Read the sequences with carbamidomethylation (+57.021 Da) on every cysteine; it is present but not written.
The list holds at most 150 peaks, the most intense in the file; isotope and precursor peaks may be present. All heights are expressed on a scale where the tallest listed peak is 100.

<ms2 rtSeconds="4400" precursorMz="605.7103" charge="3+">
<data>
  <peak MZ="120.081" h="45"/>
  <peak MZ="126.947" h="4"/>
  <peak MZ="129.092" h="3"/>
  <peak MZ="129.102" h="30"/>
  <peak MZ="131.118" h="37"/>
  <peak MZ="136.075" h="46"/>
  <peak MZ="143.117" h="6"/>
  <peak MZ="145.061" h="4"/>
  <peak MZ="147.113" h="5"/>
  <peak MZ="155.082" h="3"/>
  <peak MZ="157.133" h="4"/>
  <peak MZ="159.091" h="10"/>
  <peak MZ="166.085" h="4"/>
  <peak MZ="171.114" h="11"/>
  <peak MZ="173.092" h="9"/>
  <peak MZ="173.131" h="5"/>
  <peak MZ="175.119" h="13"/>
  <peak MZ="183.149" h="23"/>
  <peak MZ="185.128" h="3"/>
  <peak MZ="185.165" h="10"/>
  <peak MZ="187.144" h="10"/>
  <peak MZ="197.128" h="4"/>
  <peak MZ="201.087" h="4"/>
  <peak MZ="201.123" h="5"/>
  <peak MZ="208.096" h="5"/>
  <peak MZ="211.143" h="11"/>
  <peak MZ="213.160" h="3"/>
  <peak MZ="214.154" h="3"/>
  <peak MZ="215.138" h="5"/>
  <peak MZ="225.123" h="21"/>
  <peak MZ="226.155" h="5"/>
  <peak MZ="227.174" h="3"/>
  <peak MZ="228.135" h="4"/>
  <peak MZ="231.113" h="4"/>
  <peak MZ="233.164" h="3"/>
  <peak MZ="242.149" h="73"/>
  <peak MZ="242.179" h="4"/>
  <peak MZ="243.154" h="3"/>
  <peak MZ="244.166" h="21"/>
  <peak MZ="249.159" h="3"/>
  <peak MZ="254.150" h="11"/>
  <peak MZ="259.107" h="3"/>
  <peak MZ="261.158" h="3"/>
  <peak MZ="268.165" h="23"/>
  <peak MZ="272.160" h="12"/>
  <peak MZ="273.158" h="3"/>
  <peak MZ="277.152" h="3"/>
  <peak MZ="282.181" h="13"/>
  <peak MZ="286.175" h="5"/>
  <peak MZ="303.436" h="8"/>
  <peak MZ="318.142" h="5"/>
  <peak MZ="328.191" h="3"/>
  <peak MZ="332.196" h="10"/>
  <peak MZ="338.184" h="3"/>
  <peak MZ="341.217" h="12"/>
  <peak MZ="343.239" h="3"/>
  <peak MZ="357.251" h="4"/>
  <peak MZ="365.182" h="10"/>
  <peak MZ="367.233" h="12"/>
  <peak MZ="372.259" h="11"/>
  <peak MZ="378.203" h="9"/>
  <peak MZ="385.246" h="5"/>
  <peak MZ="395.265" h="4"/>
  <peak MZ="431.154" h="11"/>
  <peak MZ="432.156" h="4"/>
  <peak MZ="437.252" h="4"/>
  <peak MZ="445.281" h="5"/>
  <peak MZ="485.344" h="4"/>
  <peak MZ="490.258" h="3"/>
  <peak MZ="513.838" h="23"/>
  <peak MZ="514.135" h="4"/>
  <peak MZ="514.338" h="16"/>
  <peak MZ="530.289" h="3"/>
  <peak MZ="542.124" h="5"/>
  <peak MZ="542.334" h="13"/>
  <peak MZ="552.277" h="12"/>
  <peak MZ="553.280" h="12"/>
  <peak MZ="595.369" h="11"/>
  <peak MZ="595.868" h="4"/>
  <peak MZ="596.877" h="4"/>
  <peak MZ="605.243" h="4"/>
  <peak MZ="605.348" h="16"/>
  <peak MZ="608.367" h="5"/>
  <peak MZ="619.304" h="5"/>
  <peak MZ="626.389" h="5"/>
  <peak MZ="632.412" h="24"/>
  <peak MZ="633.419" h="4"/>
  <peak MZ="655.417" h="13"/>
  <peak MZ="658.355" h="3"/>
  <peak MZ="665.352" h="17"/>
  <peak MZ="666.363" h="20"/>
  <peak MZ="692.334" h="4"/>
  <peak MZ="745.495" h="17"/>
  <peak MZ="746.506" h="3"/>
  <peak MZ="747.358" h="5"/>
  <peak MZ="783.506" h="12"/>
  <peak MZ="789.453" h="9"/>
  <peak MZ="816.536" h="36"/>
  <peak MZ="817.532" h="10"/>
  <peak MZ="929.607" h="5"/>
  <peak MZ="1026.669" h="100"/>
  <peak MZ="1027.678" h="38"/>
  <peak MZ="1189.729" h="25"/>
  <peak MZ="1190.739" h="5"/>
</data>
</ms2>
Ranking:
- LQVATLYPIAIFLKPK	99%
PTMs: none
Elemental formula: C90H147N19O20
Monoisotopic mass: 1814.1070 Da
Mass error: +1.2 ppm
Backbone bonds with an ion: 12 of 15
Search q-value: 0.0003
Source protein: Disks large-like 1 (Dlg1, A0A2B4SVP6)
Residues: 796-811
Species: Stylophora pistillata
Observed mass: 1814.109 Da
Assignments:
120.081	imm F
129.102	y1-H2O
136.075	imm Y
143.117	internal VA-CO
147.113	y1
155.082	internal AT-H2O
157.133	internal IA-CO
171.114	internal VA
173.092	internal AT
183.149	internal PI-CO
185.128	internal IA
187.144	internal TL-CO
197.128	internal TL-H2O
211.143	internal PI
214.154	a2
215.138	internal TL
225.123	b2-NH3
226.155	y2-H2O
228.135	internal QV
233.164	internal IF-CO
242.149	b2
243.154	b2+i
244.166	y2
249.159	internal LY-CO
254.150	internal VAT-H2O
261.158	internal IF
268.165	internal ATL-H2O
272.160	internal VAT
277.152	internal LY
282.181	internal PIA
286.175	internal ATL
332.196	internal AIF
341.217	b3
372.259	y3
378.203	internal TLY
385.246	internal VATL
395.265	internal PIAI
445.281	internal IAIF
485.344	y4
513.838	y9^2
514.338	y9^2+i
542.334	internal PIAIF
595.369	y10^2
595.868	y10^2+i
626.389	b6
632.412	y5
633.419	y5+i
655.417	internal PIAIFL
745.495	y6
789.453	b7
816.536	y7
817.532	y7+i
929.607	y8
1026.669	y9
1027.678	y9+i
1189.729	y10
1190.739	y10+i

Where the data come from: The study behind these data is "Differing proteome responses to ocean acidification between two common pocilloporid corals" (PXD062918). Organism of origin: Stylophora pistillata. The study asks how two pocilloporid corals, Stylophora pistillata and Pocillopora damicornis, adjust their proteomes to ocean acidification. Colonies were kept for about two months in seawater at control (~480 ppm), moderate (~940 ppm) or high (~2800 ppm) pCO2, and whole-body tissue was analysed by label-free quantitative proteomics with three or more replicates per species and treatment. Digestion was done with trypsin. The spectra were recorded with HCD fragmentation.